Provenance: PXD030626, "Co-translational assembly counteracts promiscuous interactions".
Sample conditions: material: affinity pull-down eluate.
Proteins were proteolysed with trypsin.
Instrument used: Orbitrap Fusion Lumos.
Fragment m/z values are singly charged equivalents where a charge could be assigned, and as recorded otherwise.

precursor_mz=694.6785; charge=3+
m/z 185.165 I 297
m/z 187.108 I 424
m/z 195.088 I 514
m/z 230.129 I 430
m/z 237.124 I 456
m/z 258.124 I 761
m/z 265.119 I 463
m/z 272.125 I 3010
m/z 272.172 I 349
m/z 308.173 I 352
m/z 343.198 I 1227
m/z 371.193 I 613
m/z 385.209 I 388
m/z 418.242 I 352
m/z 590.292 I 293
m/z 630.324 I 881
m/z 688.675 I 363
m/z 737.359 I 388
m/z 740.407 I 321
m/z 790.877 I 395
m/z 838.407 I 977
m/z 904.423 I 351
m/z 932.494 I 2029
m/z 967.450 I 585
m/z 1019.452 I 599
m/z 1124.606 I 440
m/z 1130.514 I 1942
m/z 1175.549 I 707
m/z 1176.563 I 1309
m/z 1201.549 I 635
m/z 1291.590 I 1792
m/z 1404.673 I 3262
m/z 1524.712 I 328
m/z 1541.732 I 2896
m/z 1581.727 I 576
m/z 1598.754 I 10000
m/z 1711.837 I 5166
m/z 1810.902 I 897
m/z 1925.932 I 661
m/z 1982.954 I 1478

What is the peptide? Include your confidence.
#1 VGDVLGHLDEDTATSSGRPR, probability 0.99

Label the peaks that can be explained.
195.09: int GH; 272.13: b3; 272.17: y2; 308.17: int LGH; 343.20: a4; 371.19: b4; 385.21: int GDVL; 688.68: precursor-H2O^3; 790.88: y15-H2O^2; 932.49: y9; 1176.56: y11; 1291.59: y12; 1404.67: y13; 1524.71: y14-NH3; 1541.73: y14; 1581.73: y15-NH3; 1598.75: y15; 1711.84: y16; 1810.90: y17; 1925.93: y18; 1982.95: y19

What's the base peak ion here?
That peak, m/z 1598.754, is y15: the last 15 residues (GHLDEDTATSSGRPR), charge 1+.